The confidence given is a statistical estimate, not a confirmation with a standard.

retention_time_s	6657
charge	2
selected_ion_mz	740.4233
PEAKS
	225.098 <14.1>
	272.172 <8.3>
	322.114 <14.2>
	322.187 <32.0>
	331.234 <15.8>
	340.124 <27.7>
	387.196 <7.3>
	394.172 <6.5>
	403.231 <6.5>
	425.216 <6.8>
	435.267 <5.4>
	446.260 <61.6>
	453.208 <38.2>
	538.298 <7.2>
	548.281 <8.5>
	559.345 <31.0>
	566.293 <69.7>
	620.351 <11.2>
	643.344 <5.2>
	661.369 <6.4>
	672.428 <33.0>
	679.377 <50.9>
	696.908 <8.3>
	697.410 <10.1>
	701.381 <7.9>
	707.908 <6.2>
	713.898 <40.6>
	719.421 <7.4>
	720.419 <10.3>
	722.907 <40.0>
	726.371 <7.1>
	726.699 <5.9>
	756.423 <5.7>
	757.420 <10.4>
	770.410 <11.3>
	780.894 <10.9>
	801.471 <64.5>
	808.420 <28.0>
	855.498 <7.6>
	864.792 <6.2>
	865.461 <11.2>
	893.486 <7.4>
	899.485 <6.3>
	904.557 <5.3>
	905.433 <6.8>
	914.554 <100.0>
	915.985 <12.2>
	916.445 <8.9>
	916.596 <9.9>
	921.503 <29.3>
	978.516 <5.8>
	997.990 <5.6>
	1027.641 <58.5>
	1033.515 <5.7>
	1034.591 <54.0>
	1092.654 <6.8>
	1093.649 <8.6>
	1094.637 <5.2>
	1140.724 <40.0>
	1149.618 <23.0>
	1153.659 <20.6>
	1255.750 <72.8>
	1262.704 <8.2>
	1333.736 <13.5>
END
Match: SHDLLLELLDLAK [99%]
Modified residues: none | Elemental formula: C67H114N16O21 | Monoisotopic mass: 1478.8344 Da | Precursor error: -1.6 ppm | Matched intensity: 70% | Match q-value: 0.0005 | Order not shown by the fragments: none
Labelled peaks: 331.234 y3+ | 446.260 y4+ | 559.345 y5+ | 672.428 y6+ | 801.471 y7+ | 914.554 y8+ | 1027.641 y9+ | 1140.724 y10+ | 1255.750 y11+ | 696.908 y12++ | 225.098 b2+ | 340.124 b3+ | 453.208 b4+ | 566.293 b5+ | 679.377 b6+ | 808.420 b7+ | 921.503 b8+ | 1034.591 b9+ | 1149.618 b10+ | 1262.704 b11+ | 1333.736 b12+ | 322.114 b3-H2O+ | 548.281 b5-H2O+ | 661.369 b6-H2O+ | 425.216 a4+ | 538.298 a5+ | 697.410 y12++ isotope

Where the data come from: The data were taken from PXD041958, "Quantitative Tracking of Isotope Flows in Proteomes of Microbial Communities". Conditions of this sample: organism: acid mine drainage microbial community; material: biofilm; time: time point 0; setting: laboratory bioreactor, 40 °C, aerobic. Protease for the digest: trypsin. The mass spectrometer used was LTQ Orbitrap Velos, with CID as the fragmentation method.